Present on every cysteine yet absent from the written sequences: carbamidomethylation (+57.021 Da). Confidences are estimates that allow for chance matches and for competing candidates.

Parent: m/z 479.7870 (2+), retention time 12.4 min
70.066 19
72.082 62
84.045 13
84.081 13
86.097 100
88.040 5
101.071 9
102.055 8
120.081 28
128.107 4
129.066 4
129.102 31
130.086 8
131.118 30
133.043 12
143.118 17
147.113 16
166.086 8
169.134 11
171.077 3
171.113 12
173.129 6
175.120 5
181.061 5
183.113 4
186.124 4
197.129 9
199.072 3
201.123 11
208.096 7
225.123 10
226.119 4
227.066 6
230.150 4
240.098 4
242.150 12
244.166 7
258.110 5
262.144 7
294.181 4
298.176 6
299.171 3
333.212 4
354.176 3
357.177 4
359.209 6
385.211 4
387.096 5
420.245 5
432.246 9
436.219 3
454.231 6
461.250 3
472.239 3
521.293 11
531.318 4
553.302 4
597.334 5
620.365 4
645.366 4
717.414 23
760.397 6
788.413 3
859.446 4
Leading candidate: IQPVTSSVK (0.99)
Elemental formula: C42H75N11O14
Monoisotopic mass: 957.5495 Da
Explained intensity: 61%
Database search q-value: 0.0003
Protein match: NADPH--cytochrome P450 reductase (POR, A0ABI7WFQ3)
Taxon: Felis catus
Peak annotations: imm(P) at 70.07, imm(V) at 72.08, imm(Q-NH3) at 84.05, imm(K-NH3) at 84.08, imm(L/I) at 86.10, imm(Q) at 101.07, y(1)-H2O at 129.10, y(1)-NH3 at 130.09, y(1) at 147.11, internal PV-CO at 169.13, internal VT-CO at 173.13, internal VT-H2O at 183.11, internal PV at 197.13, internal VT at 201.12, b(2)-NH3 at 225.12, internal QP at 226.12, b(2) at 242.15, internal PVT at 298.18, y(3) at 333.21, y(7)^2 at 359.21, internal PVTS at 385.21, y(4) at 420.25, internal PVTSS at 472.24, y(5) at 521.29, y(6) at 620.37, y(7) at 717.41

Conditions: The sample was prepared from Felis catus. Sample details: material: brain tissue; health: healthy. Digested with trypsin. The peptide ions were fragmented by HCD; the mass spectrometer was Q Exactive HF.